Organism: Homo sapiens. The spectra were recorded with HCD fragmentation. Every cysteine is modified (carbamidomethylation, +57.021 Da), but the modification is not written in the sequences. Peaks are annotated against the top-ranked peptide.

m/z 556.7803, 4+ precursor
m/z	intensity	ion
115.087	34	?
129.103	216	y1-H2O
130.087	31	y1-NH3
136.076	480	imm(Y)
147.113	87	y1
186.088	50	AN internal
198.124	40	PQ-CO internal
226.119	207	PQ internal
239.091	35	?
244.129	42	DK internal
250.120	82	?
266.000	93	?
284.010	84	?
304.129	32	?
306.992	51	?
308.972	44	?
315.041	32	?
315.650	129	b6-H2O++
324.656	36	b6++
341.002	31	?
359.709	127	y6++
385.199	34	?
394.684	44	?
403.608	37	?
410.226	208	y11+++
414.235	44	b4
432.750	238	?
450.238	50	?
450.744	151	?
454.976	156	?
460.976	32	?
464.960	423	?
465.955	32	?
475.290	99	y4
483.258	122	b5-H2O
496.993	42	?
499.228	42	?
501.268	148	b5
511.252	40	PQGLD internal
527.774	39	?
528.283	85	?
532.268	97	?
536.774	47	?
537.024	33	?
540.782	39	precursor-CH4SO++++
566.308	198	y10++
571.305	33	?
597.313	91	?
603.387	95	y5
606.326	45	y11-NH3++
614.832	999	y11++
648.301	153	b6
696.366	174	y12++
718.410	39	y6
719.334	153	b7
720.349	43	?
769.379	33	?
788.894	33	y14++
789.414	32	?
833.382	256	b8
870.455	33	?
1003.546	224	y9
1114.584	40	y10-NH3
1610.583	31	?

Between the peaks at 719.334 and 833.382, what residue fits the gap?
The gap comes to 114.048. The residue that fits is asparagine (N), residue mass 114.043.

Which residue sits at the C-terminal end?
K (lysine).

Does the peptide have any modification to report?
Yes, it is modified: oxidation on M6.

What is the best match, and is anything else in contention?
KLGDSM(+15.99)ANYPQGLDDKTNIK, probability 0.99